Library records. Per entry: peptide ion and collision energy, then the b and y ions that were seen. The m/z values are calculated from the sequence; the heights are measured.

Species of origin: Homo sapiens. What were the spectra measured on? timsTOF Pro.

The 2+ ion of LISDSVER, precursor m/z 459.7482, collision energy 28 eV
403.230	21% (y3)
429.234	19% (b4)
490.262	20% (y4)
605.289	23% (y5)
692.321	100% (y6)
805.405	20% (y7)

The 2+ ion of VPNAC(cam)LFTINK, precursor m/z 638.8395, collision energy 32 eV
261.156	87% (y2)
382.208	28% (b4)
475.287	41% (y4)
622.356	53% (y5)
655.323	100% (b6)
735.440	21% (y6)
802.392	50% (b7)
895.471	52% (y7)
903.439	63% (b8)
966.508	53% (y8)
1016.523	41% (b9)
1080.551	38% (y9)
1177.603	19% (y10)

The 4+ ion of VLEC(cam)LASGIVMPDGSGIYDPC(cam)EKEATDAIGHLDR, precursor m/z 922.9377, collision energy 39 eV
342.202	41% (b3)
403.230	64% (y3)
499.257	100% (y9^2)
502.233	99% (b4)
597.310	40% (y5)
615.317	47% (b5)
686.354	40% (b6)
710.394	44% (y6)
773.386	71% (b7)
781.432	33% (y7)
830.408	30% (b8)
856.407	61% (y15^2)
913.921	17% (y16^2)
943.492	53% (b9)
995.452	55% (y17^2)
997.506	43% (y9)
1042.560	46% (b10)
1068.543	35% (y10)
1080.505	71% (y19^2)
1152.532	59% (y21^2)
1173.601	19% (b11)
1197.586	56% (y11)
1210.045	95% (y22^2)
1258.572	39% (y23^2)
1454.723	26% (y13)
1458.679	36% (y27^2)

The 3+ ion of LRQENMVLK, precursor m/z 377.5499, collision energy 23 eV
260.197	89% (y2)
270.192	89% (b2)
359.265	100% (y3)
398.251	67% (b3)
490.306	53% (y4)
527.294	59% (b4)
641.337	78% (b5)
772.377	94% (b6)

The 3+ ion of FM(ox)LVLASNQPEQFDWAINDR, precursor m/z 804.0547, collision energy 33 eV
404.189	100% (y3)
408.195	27% (b3)
507.264	89% (b4)
517.273	33% (y4)
588.310	77% (y5)
620.348	71% (b5)
691.385	48% (b6)
695.823	63% (y11^2)
774.389	29% (y6)
778.417	61% (b7)
860.390	49% (y14^2)
889.416	53% (y7)
1020.518	45% (b9)
1036.485	46% (y8)
1164.543	35% (y9)
1390.639	19% (y11)

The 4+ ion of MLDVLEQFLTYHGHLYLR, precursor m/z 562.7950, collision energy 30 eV
360.159	48% (b3)
448.248	100% (y7^2)
451.266	23% (y3)
459.227	20% (b4)
529.780	60% (y8^2)
572.311	44% (b5)
580.304	60% (y9^2)
636.846	50% (y10^2)
701.354	36% (b6)
701.409	79% (y5)
710.380	43% (y11^2)
758.431	52% (y6)
838.931	95% (y13^2)
895.473	90% (y14^2)
895.490	73% (y7)
1159.601	18% (y9)
1272.685	23% (y10)

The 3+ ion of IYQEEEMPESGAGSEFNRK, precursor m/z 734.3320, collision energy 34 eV
417.257	100% (y3)
526.760	55% (y10^2)
534.256	64% (b4)
564.325	82% (y4)
639.807	81% (y12^2)
663.298	65% (b5)
693.368	9% (y5)
705.328	61% (y13^2)
769.849	81% (y14^2)
792.341	55% (b6)
834.370	84% (y15^2)
837.421	63% (y7)
898.891	83% (y16^2)
923.382	43% (b7)
962.921	80% (y17^2)
965.480	92% (y9)
1044.452	31% (y18^2)
1052.512	90% (y10)

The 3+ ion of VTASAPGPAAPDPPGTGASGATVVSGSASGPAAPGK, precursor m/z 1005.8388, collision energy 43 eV
301.187	80% (y3)
372.224	83% (y4)
430.230	64% (b5)
540.314	46% (y6)
584.304	73% (b7)
597.336	66% (y7)
643.341	80% (y15^2)
684.367	46% (y8)
752.394	49% (b9)
755.405	32% (y9)
823.431	100% (b10)
842.437	76% (y10)
899.458	39% (y11)
986.490	72% (y12)
991.003	22% (y24^2)
1035.510	72% (b12)
1085.559	48% (y13)

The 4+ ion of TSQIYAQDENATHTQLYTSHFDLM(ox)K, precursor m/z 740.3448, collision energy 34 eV
317.146	93% (b3)
430.230	58% (b4)
522.259	83% (y4)
593.293	61% (b5)
669.328	65% (y5)
792.389	60% (b7)
806.387	46% (y6)
818.893	100% (y13^2)
893.419	47% (y7)
961.957	63% (y16^2)
1083.992	28% (y18^2)
1183.540	36% (y20^2)

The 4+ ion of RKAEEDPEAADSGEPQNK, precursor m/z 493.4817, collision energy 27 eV
261.156	84% (y2)
307.666	24% (b5^2)
356.240	50% (b3)
389.214	21% (y3)
413.706	92% (b7^2)
478.228	100% (b8^2)
485.283	37% (b4)
486.267	74% (y4)
513.746	39% (b9^2)
549.265	48% (b10^2)
606.778	25% (b11^2)
614.326	22% (b5)
615.310	43% (y5)
672.331	23% (y6)
678.805	27% (b13^2)
729.353	60% (b6)
759.363	29% (y7)
955.448	35% (b8)

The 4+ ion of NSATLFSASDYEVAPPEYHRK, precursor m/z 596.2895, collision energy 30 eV
202.082	52% (b2)
374.167	49% (b4)
440.273	32% (y3)
463.746	100% (y7^2)
487.251	49% (b5)
499.264	93% (y8^2)
548.799	63% (y9^2)
603.336	61% (y4)
613.320	71% (y10^2)
694.852	79% (y11^2)
732.379	10% (y5)
792.389	66% (b8)
829.432	17% (y6)
926.484	92% (y7)
994.448	77% (b10)
997.521	45% (y8)

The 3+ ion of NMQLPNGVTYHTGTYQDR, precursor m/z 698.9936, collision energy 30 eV
374.149	58% (b3)
487.233	28% (b4)
581.268	55% (y4)
682.315	37% (y5)
739.337	28% (y6)
804.874	100% (y14^2)
840.385	80% (y7)
861.416	64% (y15^2)
925.445	43% (y16^2)
977.444	50% (y8)

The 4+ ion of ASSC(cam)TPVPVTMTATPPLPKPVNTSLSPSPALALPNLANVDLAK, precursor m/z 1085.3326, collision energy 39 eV
446.261	50% (y4)
507.187	46% (b5)
527.798	57% (y10^2)
545.329	24% (y5)
584.340	63% (y11^2)
659.372	34% (y6)
676.401	57% (y13^2)
703.308	85% (b7)
730.409	43% (y7)
760.446	62% (y15^2)
803.962	40% (y16^2)
843.493	39% (y8)
852.488	33% (y17^2)
957.536	14% (y9)
1054.589	100% (y10)
1167.673	32% (y11)
1201.668	41% (y24^2)
1265.716	7% (y25^2)
1274.661	45% (b25^2)
1318.177	7% (b26^2)
1404.650	19% (b14)
1419.310	5% (y28^2)
1501.703	25% (b15)
1586.325	47% (b32^2)